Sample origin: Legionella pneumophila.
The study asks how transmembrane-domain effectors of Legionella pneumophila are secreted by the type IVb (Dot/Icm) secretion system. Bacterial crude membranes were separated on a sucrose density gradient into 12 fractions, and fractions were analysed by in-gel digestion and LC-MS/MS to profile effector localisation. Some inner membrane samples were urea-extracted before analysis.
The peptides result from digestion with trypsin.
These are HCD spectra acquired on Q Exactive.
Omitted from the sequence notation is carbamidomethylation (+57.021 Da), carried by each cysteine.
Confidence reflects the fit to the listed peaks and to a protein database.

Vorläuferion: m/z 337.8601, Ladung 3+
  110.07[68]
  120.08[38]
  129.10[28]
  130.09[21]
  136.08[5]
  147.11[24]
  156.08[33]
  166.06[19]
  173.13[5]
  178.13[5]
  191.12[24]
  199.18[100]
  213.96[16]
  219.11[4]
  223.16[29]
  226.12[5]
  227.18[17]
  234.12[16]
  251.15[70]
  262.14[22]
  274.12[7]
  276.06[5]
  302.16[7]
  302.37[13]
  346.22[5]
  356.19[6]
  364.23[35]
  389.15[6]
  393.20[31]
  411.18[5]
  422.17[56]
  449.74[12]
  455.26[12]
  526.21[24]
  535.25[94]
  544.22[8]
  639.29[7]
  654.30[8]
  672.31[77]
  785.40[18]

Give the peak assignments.
y1: 147.11
y2: 262.14
y3: 422.17
y4: 535.25
y5: 672.31
y6: 785.40
y6^2: 393.20
y7^2: 449.74
b2: 227.18
y1-H2O: 129.10
y1-NH3: 130.09
y5-H2O: 654.30
a2: 199.18
int LH-CO: 223.16
int LH: 251.15
int LC: 274.12
int CD: 276.06
int ILH: 364.23
int LCD: 389.15
int HLC: 411.18
int HLCD: 526.21
imm H: 110.07

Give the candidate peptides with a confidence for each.
IILHLCDK - secure, 99%

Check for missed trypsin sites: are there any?
Count: 0.

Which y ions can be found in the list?
y1, y2, y3, y4, y5, y6 and y7.